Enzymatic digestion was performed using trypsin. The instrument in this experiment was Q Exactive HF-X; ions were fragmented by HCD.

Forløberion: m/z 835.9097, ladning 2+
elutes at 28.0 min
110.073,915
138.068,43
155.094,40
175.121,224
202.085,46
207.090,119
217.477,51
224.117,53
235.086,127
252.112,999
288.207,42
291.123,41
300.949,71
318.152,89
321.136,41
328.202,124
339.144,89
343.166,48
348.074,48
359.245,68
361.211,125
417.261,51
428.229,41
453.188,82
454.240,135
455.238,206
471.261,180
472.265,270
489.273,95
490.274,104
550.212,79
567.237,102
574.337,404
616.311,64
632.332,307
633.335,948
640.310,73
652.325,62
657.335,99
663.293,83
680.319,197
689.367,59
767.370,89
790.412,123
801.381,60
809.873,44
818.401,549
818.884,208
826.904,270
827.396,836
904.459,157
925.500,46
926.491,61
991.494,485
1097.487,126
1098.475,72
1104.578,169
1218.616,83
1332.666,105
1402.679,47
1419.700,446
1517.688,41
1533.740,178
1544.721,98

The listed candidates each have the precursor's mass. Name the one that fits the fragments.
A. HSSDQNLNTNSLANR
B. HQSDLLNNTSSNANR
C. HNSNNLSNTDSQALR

C, which is HNSNNLSNTDSQALR.

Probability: 99%
Marked peaks: 110.073 = imm. H | 175.121 = y1 | 202.085 = int NS | 224.117 = a2 | 235.086 = b2-NH3 | 252.112 = b2 | 288.207 = y2 | 321.136 = b3-H2O | 339.144 = b3 | 359.245 = y3 | 453.188 = b4 | 550.212 = b5-NH3 | 567.237 = b5 | 574.337 = y5 | 652.325 = a6 | 663.293 = b6-NH3 | 680.319 = b6 | 689.367 = y6 | 767.370 = y14²⁺ | 790.412 = y7 | 826.904 = precursor-H2O²⁺ | 827.396 = precursor-NH3²⁺ | 904.459 = y8 | 991.494 = y9 | 1097.487 = b10 | 1104.578 = y10 | 1218.616 = y11 | 1332.666 = y12 | 1402.679 = y13-NH3 | 1419.700 = y13 | 1533.740 = y14